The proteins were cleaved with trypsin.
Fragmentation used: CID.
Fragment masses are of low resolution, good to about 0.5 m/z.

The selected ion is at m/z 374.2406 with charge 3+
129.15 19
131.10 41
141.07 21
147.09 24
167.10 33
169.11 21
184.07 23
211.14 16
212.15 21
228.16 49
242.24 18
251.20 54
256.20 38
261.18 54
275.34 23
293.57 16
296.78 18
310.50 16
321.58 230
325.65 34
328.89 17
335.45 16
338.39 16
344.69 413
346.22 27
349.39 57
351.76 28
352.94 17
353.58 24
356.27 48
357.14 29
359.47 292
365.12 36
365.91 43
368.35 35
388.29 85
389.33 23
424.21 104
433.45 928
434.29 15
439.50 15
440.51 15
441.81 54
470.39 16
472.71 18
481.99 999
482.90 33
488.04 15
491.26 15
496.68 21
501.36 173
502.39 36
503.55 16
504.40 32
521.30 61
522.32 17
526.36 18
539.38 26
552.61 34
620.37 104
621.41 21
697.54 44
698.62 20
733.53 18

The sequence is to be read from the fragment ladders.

In neutral form, the 3+ precursor at m/z 374.2406 has a mass of 1119.700 Da.

y series (read from the C-terminus; start 19.018, water plus a proton):
y1 147.09: +128.07 = K/Q
y2 275.34: +128.25 = K/Q
y3 388.29: +112.95 = L/I
y4 501.36: +113.07 = L/I
y6 697.54: +196.18 = a gap consistent with P + V
From the final y ion to the whole peptide (MH+): 423.17 = a gap that this step does not resolve

Take a proton (1.007) as the start and read the b series from the N-terminus:
b2 256.20: +255.19 = a gap consistent with R + V
b4 424.21: +168.01 = a gap consistent with A + P
b5 521.30: +97.09 = P
b6 620.37: +99.07 = V

Partial sequence: <255.19><168.01>PVLL(K/Q)(K/Q). Leu and Ile weigh the same, so both are written L.

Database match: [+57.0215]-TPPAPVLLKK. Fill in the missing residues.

The gap of 255.19 is [+57.0215]-TP, calculated 255.122.
The gap of 168.01 is PA, calculated 168.090.
Peptide mass: 1119.702 Da (calculated).

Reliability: strong
Fragment matches: 147.09 is y1+, 275.34 is y2+, 388.29 is y3+, 501.36 is y4+, 697.54 is y6+, 349.39 is y6++, 433.45 is y8++, 481.99 is y9++, 321.58 is y9+++, 256.20 is b2+, 424.21 is b4+, 521.30 is b5+, 261.18 is b5++, 620.37 is b6+, 131.10 is a1+, 228.16 is a2+, 389.33 is y3+ iso1, 502.39 is y4+ iso1, 522.32 is b5+ iso1, 621.41 is b6+ iso1, 698.62 is y6+ iso1